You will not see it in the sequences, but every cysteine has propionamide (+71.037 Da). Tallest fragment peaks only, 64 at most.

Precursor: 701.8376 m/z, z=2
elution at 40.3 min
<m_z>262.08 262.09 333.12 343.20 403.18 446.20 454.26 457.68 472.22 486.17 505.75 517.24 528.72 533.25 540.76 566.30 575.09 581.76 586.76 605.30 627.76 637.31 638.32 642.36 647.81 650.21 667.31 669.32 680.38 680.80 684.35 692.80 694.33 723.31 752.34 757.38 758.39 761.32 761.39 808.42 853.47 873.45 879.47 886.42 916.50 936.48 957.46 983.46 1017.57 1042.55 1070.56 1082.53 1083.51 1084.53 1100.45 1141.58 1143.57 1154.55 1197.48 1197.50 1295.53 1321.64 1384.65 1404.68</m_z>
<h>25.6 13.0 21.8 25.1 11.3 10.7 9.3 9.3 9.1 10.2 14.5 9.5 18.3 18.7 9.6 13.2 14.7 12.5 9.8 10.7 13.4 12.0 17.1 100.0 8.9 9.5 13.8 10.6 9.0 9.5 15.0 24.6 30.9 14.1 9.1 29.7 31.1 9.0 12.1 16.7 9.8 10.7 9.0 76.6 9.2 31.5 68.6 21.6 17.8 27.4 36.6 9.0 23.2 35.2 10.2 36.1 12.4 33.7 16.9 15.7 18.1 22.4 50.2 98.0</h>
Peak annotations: 262.08 b(2), 333.12 b(3), 446.20 b(4), 517.24 b(5), 642.36 y(5), 757.38 y(6), 761.32 b(7), 886.42 y(7), 957.46 y(8), 1070.56 y(9), 1141.58 y(10)
Call: SCALAEDPQELR
Estimated confidence: 0.99
Modifications: only the fixed ones | Molecular formula: C57H95N17O22S | Monoisotopic mass: 1401.6558 Da | Precursor mass error: +3.4 ppm | Cleavages seen: 6 of 11 | Precursor neutral mass: 1401.661 Da | Stretches of unproven order: S1-C2, P8-R12

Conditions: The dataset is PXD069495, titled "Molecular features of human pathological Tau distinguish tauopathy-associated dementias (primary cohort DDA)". The origin of the sample is Homo sapiens. Sample conditions: material: cerebral cortex; clinical group: Alzheimer disease; extract: sarkosyl-insoluble fraction. Proteolytic enzyme: trypsin. MS used: timsTOF Pro.